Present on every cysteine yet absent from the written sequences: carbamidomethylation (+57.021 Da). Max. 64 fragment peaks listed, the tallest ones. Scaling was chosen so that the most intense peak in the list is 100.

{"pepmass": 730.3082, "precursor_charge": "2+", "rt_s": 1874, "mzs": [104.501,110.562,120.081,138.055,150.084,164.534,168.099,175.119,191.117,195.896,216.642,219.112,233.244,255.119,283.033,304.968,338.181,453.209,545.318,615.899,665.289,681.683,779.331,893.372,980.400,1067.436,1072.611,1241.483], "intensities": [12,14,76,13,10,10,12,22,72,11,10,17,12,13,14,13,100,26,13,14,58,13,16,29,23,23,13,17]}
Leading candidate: AFSSSSNNPDDYR
Match confidence: 99%
Modified residues: none; Monoisotopic mass: 1458.6012 Da; Explained intensity: 68%; Cleavages seen: 9 of 12; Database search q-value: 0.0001; Protein match: Signal transducer and activator of transcription (stat5a, A0A671XXQ2); Species: Sparus aurata; Observed mass: 1458.602 Da; Residues the ladder does not order: A1-F2, P9-D10
Fragment matches: 120.081 Imm-F, 175.119 y(1), 191.117 a(2), 219.112 b(2), 338.181 y(2), 453.209 y(3), 665.289 y(5), 779.331 y(6), 893.372 y(7), 980.400 y(8), 1067.436 y(9)

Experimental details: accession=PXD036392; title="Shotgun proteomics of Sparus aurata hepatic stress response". The sample was prepared from Sparus aurata. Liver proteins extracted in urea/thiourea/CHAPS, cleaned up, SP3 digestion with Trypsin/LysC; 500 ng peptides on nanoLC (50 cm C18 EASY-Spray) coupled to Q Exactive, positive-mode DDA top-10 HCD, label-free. Sample conditions: material: liver; trial: net handling; time: 45 days. The protease here was trypsin. The experiment used Q Exactive as its mass spectrometer.